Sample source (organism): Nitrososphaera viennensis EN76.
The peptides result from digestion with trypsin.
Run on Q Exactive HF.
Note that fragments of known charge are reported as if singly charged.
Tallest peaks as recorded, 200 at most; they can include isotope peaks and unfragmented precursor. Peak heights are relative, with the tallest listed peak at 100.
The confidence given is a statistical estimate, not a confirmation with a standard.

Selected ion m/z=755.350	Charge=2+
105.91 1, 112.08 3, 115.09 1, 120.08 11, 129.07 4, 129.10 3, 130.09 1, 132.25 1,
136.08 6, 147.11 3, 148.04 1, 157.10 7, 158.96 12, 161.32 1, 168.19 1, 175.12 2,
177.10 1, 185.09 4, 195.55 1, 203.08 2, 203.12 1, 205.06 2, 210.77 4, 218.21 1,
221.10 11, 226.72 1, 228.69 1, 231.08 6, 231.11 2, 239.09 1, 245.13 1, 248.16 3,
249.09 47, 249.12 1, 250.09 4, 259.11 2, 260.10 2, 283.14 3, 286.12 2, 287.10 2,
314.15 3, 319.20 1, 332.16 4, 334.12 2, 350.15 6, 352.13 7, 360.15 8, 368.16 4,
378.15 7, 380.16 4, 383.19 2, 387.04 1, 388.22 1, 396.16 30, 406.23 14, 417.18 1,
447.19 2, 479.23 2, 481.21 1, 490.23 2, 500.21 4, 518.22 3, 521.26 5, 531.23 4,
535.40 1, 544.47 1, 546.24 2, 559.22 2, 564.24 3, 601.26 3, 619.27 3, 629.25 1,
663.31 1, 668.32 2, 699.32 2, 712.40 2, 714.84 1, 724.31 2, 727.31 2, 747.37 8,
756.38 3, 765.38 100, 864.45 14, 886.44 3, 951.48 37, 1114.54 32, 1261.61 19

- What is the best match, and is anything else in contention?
  M(ox)TFYSVPFDSATK
Confidence: 0.99

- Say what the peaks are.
    120.08 immonium F
  129.10 y1-H2O
  130.09 y1-NH3
  136.08 immonium Y
  147.11 y1
  185.09 b2-CH4SO
  221.10 a2
  231.08 b2-H2O
  231.11 internal TF-H2O
  245.13 internal PF
  248.16 y2
  249.09 b2
  249.12 internal TF
  250.09 b2 iso1
  319.20 y3
  332.16 b3-CH4SO
  360.15 internal PFD
  368.16 a3
  378.15 b3-H2O
  383.19 y7(2+)
  388.22 y4-H2O
  396.16 b3
  406.23 y4
  447.19 internal PFDS
  518.22 internal PFDSA
  521.26 y5
  531.23 a4
  559.22 b4
  619.27 internal PFDSAT
  668.32 y6
  727.31 b6-H2O
  747.37 y7-H2O
  765.38 y7
  864.45 y8
  951.48 y9
  1114.54 y10
  1261.61 y11

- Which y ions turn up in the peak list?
  y1, y2, y3, y4, y5, y6, y7, y8, y9, y10 and y11.

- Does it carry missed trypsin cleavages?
  It has none.